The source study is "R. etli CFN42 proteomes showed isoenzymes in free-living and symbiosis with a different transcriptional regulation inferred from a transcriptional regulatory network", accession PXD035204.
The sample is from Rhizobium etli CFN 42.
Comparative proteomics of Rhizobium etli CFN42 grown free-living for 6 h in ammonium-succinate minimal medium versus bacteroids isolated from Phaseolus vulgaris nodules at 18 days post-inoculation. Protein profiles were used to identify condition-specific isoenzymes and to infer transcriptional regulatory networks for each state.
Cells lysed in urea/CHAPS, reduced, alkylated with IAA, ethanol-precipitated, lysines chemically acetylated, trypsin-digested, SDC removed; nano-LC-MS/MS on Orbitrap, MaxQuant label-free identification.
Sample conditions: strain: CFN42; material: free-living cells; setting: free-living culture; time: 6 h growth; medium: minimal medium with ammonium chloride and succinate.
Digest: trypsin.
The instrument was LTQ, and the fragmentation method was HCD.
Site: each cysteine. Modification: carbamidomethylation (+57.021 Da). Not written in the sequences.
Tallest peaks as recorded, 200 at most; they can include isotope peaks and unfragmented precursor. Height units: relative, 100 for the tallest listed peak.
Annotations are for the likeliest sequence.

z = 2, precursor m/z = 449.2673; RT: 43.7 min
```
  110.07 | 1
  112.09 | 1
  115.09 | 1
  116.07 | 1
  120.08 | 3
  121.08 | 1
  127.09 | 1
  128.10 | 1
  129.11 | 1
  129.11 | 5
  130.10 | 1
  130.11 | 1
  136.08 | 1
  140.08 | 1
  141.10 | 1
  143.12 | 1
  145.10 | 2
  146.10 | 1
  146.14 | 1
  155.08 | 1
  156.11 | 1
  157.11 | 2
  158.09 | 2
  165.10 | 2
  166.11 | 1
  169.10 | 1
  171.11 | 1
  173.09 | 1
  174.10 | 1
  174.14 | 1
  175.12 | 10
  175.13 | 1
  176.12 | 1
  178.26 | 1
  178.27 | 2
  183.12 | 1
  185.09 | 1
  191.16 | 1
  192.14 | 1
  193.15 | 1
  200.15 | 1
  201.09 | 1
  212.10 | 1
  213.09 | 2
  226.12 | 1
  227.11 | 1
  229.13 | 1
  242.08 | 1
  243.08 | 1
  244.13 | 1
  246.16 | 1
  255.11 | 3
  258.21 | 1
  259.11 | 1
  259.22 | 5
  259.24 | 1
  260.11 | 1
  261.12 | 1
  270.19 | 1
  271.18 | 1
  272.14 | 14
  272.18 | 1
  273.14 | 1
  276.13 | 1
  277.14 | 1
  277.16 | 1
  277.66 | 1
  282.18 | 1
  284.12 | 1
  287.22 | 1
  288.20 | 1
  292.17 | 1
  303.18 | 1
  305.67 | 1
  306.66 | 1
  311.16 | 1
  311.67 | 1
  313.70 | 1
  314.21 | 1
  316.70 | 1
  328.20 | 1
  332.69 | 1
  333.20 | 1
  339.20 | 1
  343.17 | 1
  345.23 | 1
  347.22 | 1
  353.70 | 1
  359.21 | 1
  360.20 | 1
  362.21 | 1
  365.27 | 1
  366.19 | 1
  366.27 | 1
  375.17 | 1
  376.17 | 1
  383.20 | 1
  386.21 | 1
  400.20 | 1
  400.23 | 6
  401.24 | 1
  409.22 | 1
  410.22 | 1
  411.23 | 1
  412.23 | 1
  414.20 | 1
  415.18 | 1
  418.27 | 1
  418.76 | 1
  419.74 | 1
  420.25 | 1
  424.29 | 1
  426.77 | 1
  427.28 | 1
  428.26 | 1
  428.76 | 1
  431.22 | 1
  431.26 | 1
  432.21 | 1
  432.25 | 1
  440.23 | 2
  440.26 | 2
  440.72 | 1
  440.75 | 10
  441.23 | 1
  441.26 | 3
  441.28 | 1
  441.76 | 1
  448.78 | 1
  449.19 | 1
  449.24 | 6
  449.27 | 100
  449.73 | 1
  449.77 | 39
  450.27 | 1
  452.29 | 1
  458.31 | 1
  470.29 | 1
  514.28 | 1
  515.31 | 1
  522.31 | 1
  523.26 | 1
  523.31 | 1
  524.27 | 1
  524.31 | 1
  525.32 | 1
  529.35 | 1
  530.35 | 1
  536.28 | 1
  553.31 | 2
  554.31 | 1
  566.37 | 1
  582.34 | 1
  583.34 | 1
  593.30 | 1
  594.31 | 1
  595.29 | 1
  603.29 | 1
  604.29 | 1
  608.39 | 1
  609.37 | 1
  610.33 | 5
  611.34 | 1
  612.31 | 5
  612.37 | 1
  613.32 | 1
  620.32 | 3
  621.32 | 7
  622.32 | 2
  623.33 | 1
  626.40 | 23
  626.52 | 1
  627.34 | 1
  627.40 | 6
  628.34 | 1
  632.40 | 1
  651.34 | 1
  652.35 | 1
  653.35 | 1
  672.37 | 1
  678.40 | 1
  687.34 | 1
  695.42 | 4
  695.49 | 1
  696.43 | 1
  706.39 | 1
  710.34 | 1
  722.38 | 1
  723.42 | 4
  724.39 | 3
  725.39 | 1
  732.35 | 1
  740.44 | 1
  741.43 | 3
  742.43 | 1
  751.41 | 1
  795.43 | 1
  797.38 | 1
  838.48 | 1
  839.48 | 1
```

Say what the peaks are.
112.09 [R-NH3 immonium], 141.10 [internal-PA-CO], 143.12 [internal-LG-CO], 157.11 [y1-H2O], 158.09 [y1-NH3], 169.10 [internal-PA], 171.11 [internal-LG], 175.12 [y1], 176.12 [y1 13C], 185.09 [internal-DP-CO], 212.10 [b4-NH3(2+)], 213.09 [internal-DP], 255.11 [b2-NH3], 270.19 [y2-H2O], 271.18 [y2-NH3], 272.14 [b2], 272.18 [y2-NH3 13C], 273.14 [b2 13C], 277.16 [b5(2+)], 277.66 [b5(2+) 13C], 282.18 [internal-PAL], 284.12 [internal-DPA], 288.20 [y2], 305.67 [b6(2+)], 313.70 [y6(2+)], 314.21 [y6(2+) 13C], 328.20 [y3-NH3], 339.20 [internal-PALG], 345.23 [y3], 353.70 [b7-NH3(2+)], 362.21 [b7(2+)], 412.23 [a4], 440.23 [b4], 440.26 [precursor-H2O(2+)], 440.75 [precursor-NH3(2+)], 441.26 [precursor-NH3(2+) 13C], 441.28 [y4-NH3], 441.76 [precursor-NH3(2+) 13C2], 449.27 [precursor(2+)], 449.77 [precursor(2+) 13C], 450.27 [precursor(2+) 13C2], 452.29 [internal-PALGL], 458.31 [y4], 525.32 [a5], 529.35 [y5], 530.35 [y5 13C], 536.28 [b5-NH3], 553.31 [b5], 554.31 [b5 13C], 582.34 [a6], 593.30 [b6-NH3], 594.31 [b6-NH3 13C], 609.37 [y6-NH3], 610.33 [b6], 611.34 [b6 13C], 626.40 [y6], 627.40 [y6 13C], 695.42 [a7], 696.43 [a7 13C], 706.39 [b7-NH3], 723.42 [b7], 741.43 [y7], 742.43 [y7 13C]

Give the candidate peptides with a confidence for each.
RDPALGLR
Reliability: almost certain, 99%

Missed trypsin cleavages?
Cleavage was missed after R1, for a total of 1.

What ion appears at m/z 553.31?
m/z 553.31 = b5; the first 5 residues (RDPAL), charge 1+.

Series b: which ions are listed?
b2, b4, b5, b6 and b7.